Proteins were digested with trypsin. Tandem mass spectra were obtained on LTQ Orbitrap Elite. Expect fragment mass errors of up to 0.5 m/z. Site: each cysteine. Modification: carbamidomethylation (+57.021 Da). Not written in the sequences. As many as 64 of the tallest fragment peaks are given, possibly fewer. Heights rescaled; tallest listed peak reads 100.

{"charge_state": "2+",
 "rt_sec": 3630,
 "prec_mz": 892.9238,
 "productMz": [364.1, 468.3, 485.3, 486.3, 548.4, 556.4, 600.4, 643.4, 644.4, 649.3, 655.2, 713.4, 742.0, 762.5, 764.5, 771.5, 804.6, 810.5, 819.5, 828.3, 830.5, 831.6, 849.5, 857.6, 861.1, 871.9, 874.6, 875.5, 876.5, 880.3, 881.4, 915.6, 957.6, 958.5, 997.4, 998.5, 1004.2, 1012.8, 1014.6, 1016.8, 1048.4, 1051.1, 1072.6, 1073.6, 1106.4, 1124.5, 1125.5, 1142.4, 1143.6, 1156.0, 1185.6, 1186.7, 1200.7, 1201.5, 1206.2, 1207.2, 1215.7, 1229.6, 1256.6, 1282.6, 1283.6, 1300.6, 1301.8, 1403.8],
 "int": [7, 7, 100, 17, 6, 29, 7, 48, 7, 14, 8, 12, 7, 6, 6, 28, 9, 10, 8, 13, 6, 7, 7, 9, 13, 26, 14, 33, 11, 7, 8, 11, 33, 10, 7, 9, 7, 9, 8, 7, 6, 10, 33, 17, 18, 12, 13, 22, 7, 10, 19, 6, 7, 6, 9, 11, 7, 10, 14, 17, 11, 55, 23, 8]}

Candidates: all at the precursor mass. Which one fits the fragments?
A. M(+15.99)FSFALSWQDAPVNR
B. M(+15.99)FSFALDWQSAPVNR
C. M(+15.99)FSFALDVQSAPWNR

Choose B, M(+15.99)FSFALDWQSAPVNR. Per candidate, the matched b and y ions number 11 for A, 17 for B and 11 for C.

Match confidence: 99%
Identified fragments: b3-H2O 364.1, y4-NH3 468.3, y4 485.3, y4 isotope 486.3, y5 556.4, b5 600.4, y6 643.4, y6 isotope 644.4, b6 713.4, y7 771.5, b7-H2O or y14-H2O 2+ 810.5, y14 2+ 819.5, b7 828.3, y8 957.6, y8 isotope 958.5, b8 1014.6, y9 1072.6, y9 isotope 1073.6, b9-H2O 1124.5, b9-NH3 1125.5, b9 1142.4, b9 isotope 1143.6, y10 1185.6, y10 isotope 1186.7, a10 1201.5, b10 1229.6, y11 1256.6, b11-H2O 1282.6, b11 1300.6, b11 isotope 1301.8, y12 1403.8